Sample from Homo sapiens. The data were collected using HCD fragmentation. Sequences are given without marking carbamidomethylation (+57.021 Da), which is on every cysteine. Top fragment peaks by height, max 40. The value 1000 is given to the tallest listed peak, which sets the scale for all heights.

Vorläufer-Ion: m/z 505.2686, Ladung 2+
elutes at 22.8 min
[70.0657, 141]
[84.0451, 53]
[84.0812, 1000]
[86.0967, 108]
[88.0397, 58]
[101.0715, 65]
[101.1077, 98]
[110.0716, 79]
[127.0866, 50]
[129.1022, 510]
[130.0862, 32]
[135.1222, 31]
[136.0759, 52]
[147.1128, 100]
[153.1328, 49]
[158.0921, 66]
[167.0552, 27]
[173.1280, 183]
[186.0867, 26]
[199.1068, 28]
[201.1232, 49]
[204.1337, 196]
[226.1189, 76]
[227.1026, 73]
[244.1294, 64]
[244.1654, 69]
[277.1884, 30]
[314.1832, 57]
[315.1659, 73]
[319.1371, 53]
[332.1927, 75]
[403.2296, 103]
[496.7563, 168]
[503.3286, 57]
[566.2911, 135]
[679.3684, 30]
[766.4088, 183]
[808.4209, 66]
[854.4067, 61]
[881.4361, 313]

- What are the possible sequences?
    KDSLYAQGK: 99%

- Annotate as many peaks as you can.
  84.0451 (Q-17 immonium), 84.0812 (K-17 immonium), 86.0967 (L/I immonium), 88.0397 (D immonium), 101.0715 (Q immonium), 101.1077 (a1), 129.1022 (y1-18), 130.0862 (y1-17), 136.0759 (Y immonium), 147.1128 (y1), 158.0921 (internal QG-28), 173.1280 (internal SL-28), 186.0867 (internal QG), 201.1232 (internal SL), 204.1337 (y2), 226.1189 (b2-18), 227.1026 (b2-17), 244.1294 (b2), 314.1832 (y3-18), 315.1659 (y3-17), 332.1927 (y3), 403.2296 (y4), 496.7563 (precursor-17^2), 566.2911 (y5), 766.4088 (y7), 881.4361 (y8)